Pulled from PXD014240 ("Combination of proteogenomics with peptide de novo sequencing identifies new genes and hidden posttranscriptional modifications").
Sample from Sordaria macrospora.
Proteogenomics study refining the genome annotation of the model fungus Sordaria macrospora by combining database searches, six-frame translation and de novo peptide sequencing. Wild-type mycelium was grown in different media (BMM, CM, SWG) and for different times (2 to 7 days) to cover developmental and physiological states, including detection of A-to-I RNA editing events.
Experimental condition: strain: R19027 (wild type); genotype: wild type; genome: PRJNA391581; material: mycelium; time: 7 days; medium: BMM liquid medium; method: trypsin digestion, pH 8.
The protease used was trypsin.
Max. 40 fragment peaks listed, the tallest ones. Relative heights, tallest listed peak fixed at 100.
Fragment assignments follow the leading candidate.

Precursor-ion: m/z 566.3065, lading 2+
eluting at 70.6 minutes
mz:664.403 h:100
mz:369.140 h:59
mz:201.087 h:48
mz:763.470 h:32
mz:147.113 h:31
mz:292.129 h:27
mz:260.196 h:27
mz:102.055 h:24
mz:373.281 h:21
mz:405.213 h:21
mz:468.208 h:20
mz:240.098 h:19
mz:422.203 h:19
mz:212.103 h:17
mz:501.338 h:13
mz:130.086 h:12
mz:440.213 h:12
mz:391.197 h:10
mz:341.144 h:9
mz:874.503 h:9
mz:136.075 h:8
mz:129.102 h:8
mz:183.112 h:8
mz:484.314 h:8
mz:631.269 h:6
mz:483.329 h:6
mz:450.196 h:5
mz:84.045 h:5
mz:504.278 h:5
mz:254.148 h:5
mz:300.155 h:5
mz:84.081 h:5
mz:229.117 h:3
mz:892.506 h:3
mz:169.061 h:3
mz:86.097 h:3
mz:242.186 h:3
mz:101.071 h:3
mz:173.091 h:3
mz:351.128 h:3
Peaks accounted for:
y1+ +K 147.113
y2+ +L 260.196
y3+ +I 373.281
y4+ +Q 501.338
y5+ +Y 664.403
y6+ +V 763.470
y7+ +E 892.506
b2+ +[-17.0265]-QG 169.061
b3+ +A 240.098
b4+ +E 369.140
b5+ +V 468.208
b6+ +Y 631.269
y1-H2O+ 129.102
y1-NH3+ 130.086
y2-H2O+ 242.186
y4-H2O+ 483.329
y4-NH3+ 484.314
y7-H2O+ 874.503
b4-H2O+ 351.128
b5-H2O+ 450.196
a1+ 84.045
a3+ 212.103
a4+ 341.144
a5+ 440.213
AE-CO internal 173.091
AE internal 201.087
EV internal 229.117
YQ internal 292.129
AEV internal 300.155
VYQ internal 391.197
YQI internal 405.213
VYQI internal 504.278
K-NH3 immonium 84.081
L/I immonium 86.097
Q immonium 101.071
E immonium 102.055
Y immonium 136.075
Best hit: [-17.0265]-QGAEVYQILK
Confidence in the match: very strong, 99%
Also possible: none close
Calculated monoisotopic mass: 1130.5972 Da; Matched intensity: 95%; Cleavages seen: 8 of 9; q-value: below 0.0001; From protein: Enolase (SMACR_00379, A0A8S8ZQ61); Residues: 185-194; Precursor neutral mass: 1130.598 Da; Order not fixed by the main ion series: Q1-G2